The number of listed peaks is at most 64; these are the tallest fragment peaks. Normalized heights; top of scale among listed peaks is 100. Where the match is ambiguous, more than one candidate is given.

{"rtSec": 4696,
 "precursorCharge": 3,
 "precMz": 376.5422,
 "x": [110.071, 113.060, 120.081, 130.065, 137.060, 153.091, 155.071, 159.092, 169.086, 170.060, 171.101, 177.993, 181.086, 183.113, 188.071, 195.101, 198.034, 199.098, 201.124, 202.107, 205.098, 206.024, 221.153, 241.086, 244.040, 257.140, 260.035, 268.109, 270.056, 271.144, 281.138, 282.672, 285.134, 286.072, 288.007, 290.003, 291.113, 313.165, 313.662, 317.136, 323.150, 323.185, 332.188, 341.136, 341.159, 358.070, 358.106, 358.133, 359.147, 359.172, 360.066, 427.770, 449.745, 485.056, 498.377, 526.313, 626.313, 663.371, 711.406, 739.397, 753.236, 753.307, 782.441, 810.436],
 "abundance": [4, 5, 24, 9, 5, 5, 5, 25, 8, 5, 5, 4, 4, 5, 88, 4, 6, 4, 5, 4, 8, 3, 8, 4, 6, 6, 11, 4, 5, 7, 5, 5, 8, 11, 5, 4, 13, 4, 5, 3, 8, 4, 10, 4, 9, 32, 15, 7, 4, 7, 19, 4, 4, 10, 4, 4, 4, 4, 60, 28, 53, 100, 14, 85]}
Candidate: FHQRGIALW (0.99)
Elemental formula: C54H78N16O11
Intensity explained: 32%
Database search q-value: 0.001
Protein match: Eukaryotic translation initiation factor 3 subunit B (EIF3B, P55884)
Protein positions: 352-360
Protein's organism: Homo sapiens
Observed mass: 1126.605 Da
Identified fragments: 110.071 immonium H, 120.081 immonium F, 159.092 immonium W, 205.098 y1, 257.140 a2, 285.134 b2, 313.662 b5++, 626.313 b5, 711.406 a6, 739.397 b6, 782.441 a7, 810.436 b7

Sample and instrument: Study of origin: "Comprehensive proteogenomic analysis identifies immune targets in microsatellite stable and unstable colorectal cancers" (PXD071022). Organism of origin: Homo sapiens. Conditions of this sample: material: primary tumor tissue (colon); clinical group: colorectal adenocarcinoma; extract: HLA class I peptides (W6/32 immunoprecipitation). These are peptides measured without any protease digest. Instrument = Orbitrap Ascend.